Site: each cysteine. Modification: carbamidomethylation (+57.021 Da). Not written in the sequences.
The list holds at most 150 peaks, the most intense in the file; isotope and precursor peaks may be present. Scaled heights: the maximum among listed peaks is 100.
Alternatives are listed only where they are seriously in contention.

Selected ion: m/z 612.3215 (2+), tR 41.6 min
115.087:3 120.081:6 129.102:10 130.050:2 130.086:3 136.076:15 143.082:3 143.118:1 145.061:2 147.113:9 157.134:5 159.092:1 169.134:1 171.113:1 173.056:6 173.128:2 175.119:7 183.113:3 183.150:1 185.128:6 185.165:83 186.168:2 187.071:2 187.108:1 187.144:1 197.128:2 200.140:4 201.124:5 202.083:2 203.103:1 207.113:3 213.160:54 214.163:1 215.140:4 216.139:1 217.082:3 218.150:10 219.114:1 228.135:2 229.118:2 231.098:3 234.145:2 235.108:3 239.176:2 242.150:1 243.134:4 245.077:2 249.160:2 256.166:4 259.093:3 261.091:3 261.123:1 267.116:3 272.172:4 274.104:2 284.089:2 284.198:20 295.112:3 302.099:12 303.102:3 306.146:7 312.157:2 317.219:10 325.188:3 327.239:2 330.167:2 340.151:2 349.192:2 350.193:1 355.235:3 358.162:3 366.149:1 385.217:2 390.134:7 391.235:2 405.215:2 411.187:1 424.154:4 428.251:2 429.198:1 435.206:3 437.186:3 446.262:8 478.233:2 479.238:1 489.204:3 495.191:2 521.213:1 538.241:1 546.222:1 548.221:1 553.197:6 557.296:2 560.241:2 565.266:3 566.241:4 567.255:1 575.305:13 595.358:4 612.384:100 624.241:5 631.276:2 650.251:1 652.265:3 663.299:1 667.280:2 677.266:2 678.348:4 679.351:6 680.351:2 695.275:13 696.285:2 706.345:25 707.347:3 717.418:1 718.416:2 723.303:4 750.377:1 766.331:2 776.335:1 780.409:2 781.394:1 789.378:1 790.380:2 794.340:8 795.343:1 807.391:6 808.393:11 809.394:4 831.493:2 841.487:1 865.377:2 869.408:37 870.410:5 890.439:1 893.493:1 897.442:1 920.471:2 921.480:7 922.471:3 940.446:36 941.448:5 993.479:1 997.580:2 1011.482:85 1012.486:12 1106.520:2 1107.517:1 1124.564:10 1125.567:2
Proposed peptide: VLAAYMEEVAK (confidence 99%)
Modified residues: none; Chemical formula: C55H90N12O17S; Calculated monoisotopic mass: 1222.6268 Da; Precursor mass error: +1.4 ppm; Bonds covered: 10 of 10; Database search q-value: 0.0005
What each peak is: {"147.113": "y(1)", "218.150": "y(2)", "317.219": "y(3)", "446.262": "y(4)", "575.305": "y(5)", "706.345": "y(6)", "869.408": "y(7)", "435.206": "y(7)²⁺", "940.446": "y(8)", "1011.482": "y(9)", "1124.564": "y(10)", "213.160": "b(2)", "284.198": "b(3)", "355.235": "b(4)", "129.102": "y(1)-H2O", "130.086": "y(1)-NH3", "200.140": "y(2)-H2O", "201.124": "y(2)-NH3", "428.251": "y(4)-H2O", "557.296": "y(5)-H2O", "993.479": "y(9)-H2O", "185.165": "a(2)", "327.239": "a(4)", "115.087": "internal-AA-CO", "143.082": "internal-AA", "143.118": "internal-VA-CO", "157.134": "internal-LA-CO", "171.113": "internal-VA", "185.128": "internal-LA", "207.113": "internal-AY-CO", "229.118": "internal-EV", "231.098": "internal-EE-CO", "235.108": "internal-AY", "256.166": "internal-LAA", "259.093": "internal-EE", "261.091": "internal-ME", "267.116": "internal-YM-CO", "295.112": "internal-YM", "306.146": "internal-AAY", "340.151": "internal-EEV-H2O", "358.162": "internal-EEV", "366.149": "internal-AYM", "390.134": "internal-MEE", "424.154": "internal-YME", "429.198": "internal-EEVA", "437.186": "internal-AAYM", "489.204": "internal-MEEV", "495.191": "internal-AYME", "553.197": "internal-YMEE", "136.076": "imm. Y", "186.168": "a(2) M+1", "214.163": "b(2) M+1", "707.347": "y(6) M+1", "870.410": "y(7) M+1", "941.448": "y(8) M+1", "1012.486": "y(9) M+1", "1125.567": "y(10) M+1"}

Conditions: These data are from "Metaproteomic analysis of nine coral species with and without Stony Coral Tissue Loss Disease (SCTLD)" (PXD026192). Recorded for this sample: organism: Meandrina meandrites; material: coral nubbin (tissue with skeleton). The proteins underwent trypsin digestion. Instrument of acquisition: Orbitrap Fusion Lumos.